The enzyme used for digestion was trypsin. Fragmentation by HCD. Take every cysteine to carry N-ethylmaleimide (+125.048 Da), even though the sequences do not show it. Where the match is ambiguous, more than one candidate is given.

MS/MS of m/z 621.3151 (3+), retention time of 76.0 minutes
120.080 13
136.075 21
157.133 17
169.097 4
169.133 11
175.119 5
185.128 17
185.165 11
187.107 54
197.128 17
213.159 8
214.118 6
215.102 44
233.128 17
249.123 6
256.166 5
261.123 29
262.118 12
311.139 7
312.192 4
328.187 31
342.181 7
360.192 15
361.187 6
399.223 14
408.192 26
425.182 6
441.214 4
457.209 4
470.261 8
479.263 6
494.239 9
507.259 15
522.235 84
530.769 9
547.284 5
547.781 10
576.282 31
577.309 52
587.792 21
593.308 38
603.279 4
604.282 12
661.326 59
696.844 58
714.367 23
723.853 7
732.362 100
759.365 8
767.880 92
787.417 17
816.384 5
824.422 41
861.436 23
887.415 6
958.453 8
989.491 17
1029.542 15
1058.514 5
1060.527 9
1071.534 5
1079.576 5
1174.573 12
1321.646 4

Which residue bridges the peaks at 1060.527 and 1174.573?
The spacing comes out at 114.046. That corresponds to asparagine (N), residue mass 114.043.

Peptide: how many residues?
Residues: 17.

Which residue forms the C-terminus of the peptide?
Arginine, i.e. R.

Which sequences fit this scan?
1) DVLAAAFNAQFHPTGFR: very high, 99%

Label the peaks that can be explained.
732.362 is y13 2+ | 767.880 is y14 2+ | 661.326 is y11 2+ | 696.844 is y12 2+ | 187.107 is a2 | 577.309 is y5 | 215.102 is b2 | 824.422 is y15 2+ | 328.187 is b3 | 714.367 is y6 | 861.436 is y7 | 587.792 is y10 2+ | 185.128 is internal LA | 157.133 is internal LA-CO | 989.491 is y8 | 399.223 is b4 | 120.080 is imm(F) | 1174.573 is y10 | 262.118 is internal FN | 185.165 is internal VL-CO | 1060.527 is y9 | 530.769 is y9 2+ | 213.159 is internal VL | 759.365 is y14-NH3 2+ | 470.261 is b5 | 723.853 is y13-NH3 2+ | 361.187 is internal AAAF | 214.118 is internal AAA | 256.166 is internal LAA | 175.119 is y1 | 1321.646 is y11

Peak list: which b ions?
b2, b3, b4 and b5.

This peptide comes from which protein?
BY PROTMAP: gi|647397343|emb|CDR40319.1| RHTO0S05e01420g1_1 [Rhodosporidium toruloides] (FGENESH: predicted gene_6.480, A0A0K3CGH5, Rhodotorula toruloides), residues 345 to 361; it is shared, with other genes numbering 3.